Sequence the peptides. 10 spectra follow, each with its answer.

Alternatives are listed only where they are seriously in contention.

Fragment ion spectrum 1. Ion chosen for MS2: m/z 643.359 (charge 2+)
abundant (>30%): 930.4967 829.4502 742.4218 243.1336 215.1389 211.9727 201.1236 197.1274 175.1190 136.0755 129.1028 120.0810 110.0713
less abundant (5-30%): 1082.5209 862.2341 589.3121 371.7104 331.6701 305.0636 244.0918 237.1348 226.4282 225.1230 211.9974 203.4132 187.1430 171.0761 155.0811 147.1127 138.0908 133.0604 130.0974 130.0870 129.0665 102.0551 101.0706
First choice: EILTSPALSQAR
Assignment confidence: probable
Runners-up: -
Assigned peaks: 101.0706 -> immonium Q; 102.0551 -> a1; 175.1190 -> y1; 201.1236 -> internal LS; 215.1389 -> a2; 225.1230 -> b2-H2O; 243.1336 -> b2; 371.7104 -> y7^2; 742.4218 -> y7; 829.4502 -> y8; 930.4967 -> y9

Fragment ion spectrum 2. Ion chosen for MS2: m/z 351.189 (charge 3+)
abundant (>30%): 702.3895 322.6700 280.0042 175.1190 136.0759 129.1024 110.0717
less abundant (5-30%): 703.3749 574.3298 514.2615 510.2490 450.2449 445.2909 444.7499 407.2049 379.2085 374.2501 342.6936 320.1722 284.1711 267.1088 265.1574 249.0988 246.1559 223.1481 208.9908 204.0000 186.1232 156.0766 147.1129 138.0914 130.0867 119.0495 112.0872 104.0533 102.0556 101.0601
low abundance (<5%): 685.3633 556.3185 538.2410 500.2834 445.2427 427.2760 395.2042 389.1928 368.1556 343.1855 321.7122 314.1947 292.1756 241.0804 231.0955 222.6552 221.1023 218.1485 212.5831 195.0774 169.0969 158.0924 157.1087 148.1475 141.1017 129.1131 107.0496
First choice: YGKEEAKAR
Assignment confidence: confident
Runners-up: -
Assigned peaks: 102.0556 -> immonium E; 112.0872 -> immonium R-NH3; 129.1131 -> immonium R; 136.0759 -> immonium Y; 157.1087 -> y1-H2O; 158.0924 -> y1-NH3; 175.1190 -> y1; 223.1481 -> y4^2; 246.1559 -> y2; 343.1855 -> y6-H2O^2; 374.2501 -> y3; 427.2760 -> y4-H2O; 444.7499 -> y8^2; 445.2909 -> y4; 556.3185 -> y5-H2O; 574.3298 -> y5; 685.3633 -> y6-H2O; 703.3749 -> y6

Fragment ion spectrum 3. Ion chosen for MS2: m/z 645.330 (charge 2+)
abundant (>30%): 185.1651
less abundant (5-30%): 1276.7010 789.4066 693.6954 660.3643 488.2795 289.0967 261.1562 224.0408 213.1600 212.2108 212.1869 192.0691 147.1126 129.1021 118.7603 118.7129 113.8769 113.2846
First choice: LVNC[+71.0371]ETANLNK
Assignment confidence: probable
Runners-up: -
Assigned peaks: 129.1021 -> y1-H2O; 147.1126 -> y1; 185.1651 -> a2; 213.1600 -> b2; 261.1562 -> y2; 289.0967 -> internal NC[+71.0371]; 488.2795 -> y4; 660.3643 -> y6; 789.4066 -> y7

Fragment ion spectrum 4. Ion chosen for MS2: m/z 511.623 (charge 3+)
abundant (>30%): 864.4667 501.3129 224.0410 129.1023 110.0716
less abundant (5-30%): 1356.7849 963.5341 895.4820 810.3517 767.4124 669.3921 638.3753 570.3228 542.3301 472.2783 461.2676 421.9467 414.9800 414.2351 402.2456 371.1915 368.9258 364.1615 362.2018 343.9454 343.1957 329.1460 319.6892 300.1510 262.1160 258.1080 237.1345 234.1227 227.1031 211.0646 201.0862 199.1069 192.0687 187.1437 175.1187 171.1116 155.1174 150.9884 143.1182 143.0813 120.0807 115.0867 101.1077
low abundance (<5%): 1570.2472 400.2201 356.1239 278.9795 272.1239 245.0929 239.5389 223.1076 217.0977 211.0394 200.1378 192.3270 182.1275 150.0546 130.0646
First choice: KAAEGIVPEHVLNR
Assignment confidence: confident
Runners-up: -
Assigned peaks: 101.1077 -> a1; 110.0716 -> immonium H; 115.0867 -> internal AA-CO; 143.0813 -> internal AA; 143.1182 -> internal GI-CO; 171.1116 -> internal GI; 175.1187 -> y1; 182.1275 -> b2-H2O; 199.1069 -> internal PE-CO; 200.1378 -> b2; 201.0862 -> internal AE; 227.1031 -> internal PE; 237.1345 -> internal HV; 258.1080 -> internal AEG; 272.1239 -> internal AAE; 319.6892 -> y5^2; 329.1460 -> internal AAEG; 364.1615 -> internal PEH; 371.1915 -> internal AEGI; 400.2201 -> b4; 402.2456 -> y3; 501.3129 -> y4; 542.3301 -> a6; 570.3228 -> b6; 638.3753 -> y5; 669.3921 -> b7; 767.4124 -> y6; 864.4667 -> y7; 895.4820 -> b9; 963.5341 -> y8

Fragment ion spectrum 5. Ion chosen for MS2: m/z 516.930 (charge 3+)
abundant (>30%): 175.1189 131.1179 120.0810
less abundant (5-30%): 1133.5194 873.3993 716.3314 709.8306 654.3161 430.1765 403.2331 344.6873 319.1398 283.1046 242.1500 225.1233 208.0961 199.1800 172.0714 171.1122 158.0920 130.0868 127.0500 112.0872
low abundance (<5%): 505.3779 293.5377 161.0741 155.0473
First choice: LQGNFVSDREIDR
Assignment confidence: probable
Runners-up: -
Assigned peaks: 112.0872 -> immonium R-NH3; 120.0810 -> immonium F; 158.0920 -> y1-NH3; 172.0714 -> internal GN; 175.1189 -> y1; 225.1233 -> b2-NH3; 242.1500 -> b2; 319.1398 -> internal GNF; 344.6873 -> y5^2; 403.2331 -> y3; 654.3161 -> y11^2; 709.8306 -> y12-NH3^2; 873.3993 -> y7-NH3

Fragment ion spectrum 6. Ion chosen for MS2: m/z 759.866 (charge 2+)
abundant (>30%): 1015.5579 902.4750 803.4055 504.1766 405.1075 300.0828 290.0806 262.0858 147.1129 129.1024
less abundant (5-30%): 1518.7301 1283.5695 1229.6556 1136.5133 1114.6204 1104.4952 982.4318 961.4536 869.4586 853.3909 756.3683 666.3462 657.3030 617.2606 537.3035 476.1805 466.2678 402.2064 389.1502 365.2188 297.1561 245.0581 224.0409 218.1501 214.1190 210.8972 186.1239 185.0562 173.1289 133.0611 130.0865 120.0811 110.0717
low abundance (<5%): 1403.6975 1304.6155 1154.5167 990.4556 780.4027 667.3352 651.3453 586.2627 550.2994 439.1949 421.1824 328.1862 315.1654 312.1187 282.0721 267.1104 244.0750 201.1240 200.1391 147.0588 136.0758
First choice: DC[+71.0371]DVLVHEATFAK
Assignment confidence: probable
Runners-up: -
Assigned peaks: 110.0717 -> immonium H; 120.0811 -> immonium F; 129.1024 -> y1-H2O; 130.0865 -> y1-NH3; 147.1129 -> y1; 200.1391 -> y2-H2O; 201.1240 -> y2-NH3; 218.1501 -> y2; 262.0858 -> a2; 267.1104 -> internal HE; 290.0806 -> b2; 328.1862 -> internal DVL; 365.2188 -> y3; 389.1502 -> internal C[+71.0371]DV; 402.2064 -> y7^2; 405.1075 -> b3; 439.1949 -> internal HEAT; 466.2678 -> y4; 476.1805 -> a4; 504.1766 -> b4; 537.3035 -> y5; 617.2606 -> b5; 666.3462 -> y6; 803.4055 -> y7; 853.3909 -> b7; 902.4750 -> y8; 982.4318 -> b8; 1015.5579 -> y9; 1114.6204 -> y10; 1136.5133 -> b10-H2O; 1154.5167 -> b10; 1229.6556 -> y11; 1283.5695 -> b11-H2O; 1403.6975 -> y12; 1518.7301 -> precursor

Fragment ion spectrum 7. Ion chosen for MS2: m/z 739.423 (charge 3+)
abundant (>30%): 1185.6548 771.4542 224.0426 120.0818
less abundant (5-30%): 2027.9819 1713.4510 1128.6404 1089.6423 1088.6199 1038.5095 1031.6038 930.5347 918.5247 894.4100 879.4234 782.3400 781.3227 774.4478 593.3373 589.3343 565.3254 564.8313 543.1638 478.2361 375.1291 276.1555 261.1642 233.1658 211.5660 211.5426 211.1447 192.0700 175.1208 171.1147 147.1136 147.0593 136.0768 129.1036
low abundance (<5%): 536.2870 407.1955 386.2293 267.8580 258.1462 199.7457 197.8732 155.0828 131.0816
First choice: RPIGSFIFLGPTGVGKTELAR
Assignment confidence: probable
Runners-up: -
Assigned peaks: 120.0818 -> immonium F; 155.0828 -> internal GP; 171.1147 -> internal IG; 175.1208 -> y1; 211.1447 -> internal PI; 258.1462 -> internal IGS; 386.2293 -> b7^2; 564.8313 -> y11^2; 589.3343 -> y5; 593.3373 -> b11^2; 771.4542 -> b7; 774.4478 -> y7; 918.5247 -> b8; 930.5347 -> y9; 1031.6038 -> b9; 1088.6199 -> b10; 1128.6404 -> y11; 1185.6548 -> b11

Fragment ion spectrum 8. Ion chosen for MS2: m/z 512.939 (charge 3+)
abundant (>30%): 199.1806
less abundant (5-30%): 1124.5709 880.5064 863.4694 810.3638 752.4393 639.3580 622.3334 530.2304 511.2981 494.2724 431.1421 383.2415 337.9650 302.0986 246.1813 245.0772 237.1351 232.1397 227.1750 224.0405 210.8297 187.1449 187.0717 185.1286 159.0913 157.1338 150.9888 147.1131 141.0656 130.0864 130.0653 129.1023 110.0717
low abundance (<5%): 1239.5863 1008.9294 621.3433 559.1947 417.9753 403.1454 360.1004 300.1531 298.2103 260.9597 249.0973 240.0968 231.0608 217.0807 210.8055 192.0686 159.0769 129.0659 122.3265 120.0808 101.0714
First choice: LLADDEQLQQHVK
Assignment confidence: confident
Runners-up: -
Assigned peaks: 101.0714 -> immonium Q; 110.0717 -> immonium H; 129.1023 -> y1-H2O; 130.0864 -> y1-NH3; 147.1131 -> y1; 157.1338 -> internal LA-CO; 159.0769 -> internal AD-CO; 185.1286 -> internal LA; 187.0717 -> internal AD; 199.1806 -> a2; 217.0807 -> internal DE-CO; 227.1750 -> b2; 231.0608 -> internal DD; 237.1351 -> internal HV; 245.0772 -> internal DE; 246.1813 -> y2; 298.2103 -> b3; 300.1531 -> internal LAD; 302.0986 -> internal ADD; 383.2415 -> y3; 431.1421 -> internal ADDE; 494.2724 -> y4-NH3; 511.2981 -> y4; 622.3334 -> y5-NH3; 639.3580 -> y5; 752.4393 -> y6; 863.4694 -> y7-NH3; 880.5064 -> y7; 1124.5709 -> y9; 1239.5863 -> y10

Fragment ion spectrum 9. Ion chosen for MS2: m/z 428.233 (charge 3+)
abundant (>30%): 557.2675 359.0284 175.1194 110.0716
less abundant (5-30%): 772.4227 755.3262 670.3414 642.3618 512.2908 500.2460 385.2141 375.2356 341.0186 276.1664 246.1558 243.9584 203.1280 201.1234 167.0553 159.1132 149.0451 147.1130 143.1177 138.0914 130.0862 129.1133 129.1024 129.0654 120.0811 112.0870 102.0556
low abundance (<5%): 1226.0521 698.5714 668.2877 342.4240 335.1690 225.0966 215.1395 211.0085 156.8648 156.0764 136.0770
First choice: RLDDGITHVTR
Assignment confidence: confident
Runners-up: -
Assigned peaks: 110.0716 -> immonium H; 112.0870 -> immonium R-NH3; 129.1133 -> a1; 175.1194 -> y1; 201.1234 -> internal VT; 215.1395 -> internal IT; 276.1664 -> y2; 375.2356 -> y3; 385.2141 -> b3; 500.2460 -> b4; 512.2908 -> y4; 557.2675 -> b5; 670.3414 -> b6

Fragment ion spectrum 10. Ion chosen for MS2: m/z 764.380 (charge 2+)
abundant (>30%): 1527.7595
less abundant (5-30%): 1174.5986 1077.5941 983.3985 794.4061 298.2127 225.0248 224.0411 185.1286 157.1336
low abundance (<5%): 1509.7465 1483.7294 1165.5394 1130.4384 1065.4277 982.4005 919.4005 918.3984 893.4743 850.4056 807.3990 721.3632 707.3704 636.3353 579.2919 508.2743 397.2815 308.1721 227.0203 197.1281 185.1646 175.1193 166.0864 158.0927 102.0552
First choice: [Gln->pyro-Glu]-QIEPAREPFNTSR
Assignment confidence: probable
Runners-up: -
Assigned peaks: 102.0552 -> immonium E; 158.0927 -> y1-NH3; 175.1193 -> y1; 197.1281 -> a2; 579.2919 -> y10-NH3^2; 721.3632 -> y6; 807.3990 -> b7; 850.4056 -> y7; 1174.5986 -> y10; 1527.7595 -> precursor

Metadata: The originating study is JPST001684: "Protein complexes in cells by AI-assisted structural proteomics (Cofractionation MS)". In terms of species, the sample is from Bacillus subtilis subsp. subtilis str. 168. B. subtilis 168 cells crosslinked in cell with DSSO or untreated, lysed, native size-exclusion co-fractionation, trypsin digestion, C18 cleanup; label-free LC-MS/MS on Q Exactive HF with Ultimate 3000, 90 min gradient; MaxQuant peak lists. Protease for the digest: trypsin.